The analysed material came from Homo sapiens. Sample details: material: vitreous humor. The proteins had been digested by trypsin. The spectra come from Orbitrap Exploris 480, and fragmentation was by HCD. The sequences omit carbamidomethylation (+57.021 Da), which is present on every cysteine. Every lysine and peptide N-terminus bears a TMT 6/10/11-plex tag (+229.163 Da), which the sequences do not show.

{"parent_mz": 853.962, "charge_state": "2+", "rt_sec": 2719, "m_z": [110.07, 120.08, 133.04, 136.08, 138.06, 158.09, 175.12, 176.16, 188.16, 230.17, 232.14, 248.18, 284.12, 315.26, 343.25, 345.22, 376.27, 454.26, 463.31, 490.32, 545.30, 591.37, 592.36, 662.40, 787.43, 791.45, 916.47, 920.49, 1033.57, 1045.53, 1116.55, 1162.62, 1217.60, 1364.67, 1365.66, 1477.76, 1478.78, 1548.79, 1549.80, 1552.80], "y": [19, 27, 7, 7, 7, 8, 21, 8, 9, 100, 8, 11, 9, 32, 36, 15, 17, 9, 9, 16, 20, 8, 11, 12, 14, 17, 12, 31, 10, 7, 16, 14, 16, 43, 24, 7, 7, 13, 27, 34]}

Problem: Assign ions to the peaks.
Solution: y1 (175.12), y2 (232.14), y3 (345.22), y5 (545.30), y7 (787.43), y8 (916.47), y9 (1045.53), y10 (1116.55), y11 (1217.60), y12 (1364.67), b1 (343.25), b2 (490.32), b3 (591.37), b4 (662.40), b5 (791.45), b6 (920.49), b7 (1033.57), b8 (1162.62), y1-17 (158.09), a1 (315.26), imm. F (120.08), cleaved tag (230.17)

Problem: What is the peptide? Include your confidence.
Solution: IFTAEELEAEIGR
Probability correct: 0.99

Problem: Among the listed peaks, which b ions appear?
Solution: b1, b2, b3, b4, b5, b6, b7 and b8.

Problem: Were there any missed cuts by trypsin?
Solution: No.